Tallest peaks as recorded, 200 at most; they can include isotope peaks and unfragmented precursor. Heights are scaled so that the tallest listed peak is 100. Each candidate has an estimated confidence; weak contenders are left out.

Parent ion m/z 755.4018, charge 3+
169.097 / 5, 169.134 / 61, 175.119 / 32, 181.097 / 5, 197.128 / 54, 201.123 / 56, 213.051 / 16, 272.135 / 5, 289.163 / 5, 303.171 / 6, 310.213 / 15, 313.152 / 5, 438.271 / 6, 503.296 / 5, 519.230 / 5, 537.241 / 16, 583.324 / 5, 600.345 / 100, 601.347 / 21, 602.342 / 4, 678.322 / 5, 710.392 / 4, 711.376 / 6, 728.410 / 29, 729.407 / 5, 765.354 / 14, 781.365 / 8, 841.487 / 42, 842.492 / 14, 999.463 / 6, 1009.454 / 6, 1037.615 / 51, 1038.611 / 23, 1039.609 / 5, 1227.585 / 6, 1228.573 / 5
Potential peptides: {"DIPTNHSPFFAPVLQPTLNR": "probable, 90%"}
Modified residues: none | Chemical formula: C104H158N28O29 | Calculated mass: 2263.1750 Da | Mass error: +3.8 ppm | Backbone bonds with an ion: 9 of 19 | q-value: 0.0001 | Order taken from the database: D1-H6, P8-A11, P12-V13, T17-L18
Peak identities:
- internal AP, 169.097
- internal PV-CO, 169.134
- y1, 175.119
- internal PV, 197.128
- a2, 201.123
- y2-NH3, 272.135
- y2, 289.163
- internal PVL, 310.213
- internal PTN, 313.152
- internal PVLQ, 438.271
- y4, 503.296
- internal PTNHS, 537.241
- y5-NH3, 583.324
- y5, 600.345
- y5 M+1, 601.347
- b6, 678.322
- y6-H2O, 710.392
- y6-NH3, 711.376
- y6, 728.410
- y6 M+1, 729.407
- b7, 765.354
- y7, 841.487
- y7 M+1, 842.492
- y9, 1037.615
- y9 M+1, 1038.611
- y9 M+2, 1039.609
- b11, 1227.585

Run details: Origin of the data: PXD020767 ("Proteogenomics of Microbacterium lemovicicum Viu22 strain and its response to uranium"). The sample comes from Microbacterium sp. LEw-1055. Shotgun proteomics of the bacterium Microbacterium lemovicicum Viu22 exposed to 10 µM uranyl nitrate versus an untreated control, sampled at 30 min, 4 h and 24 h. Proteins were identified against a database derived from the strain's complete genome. Conditions of this sample: strain: Viu22. The proteins underwent trypsin digestion. The experiment used Q Exactive HF as its mass spectrometer.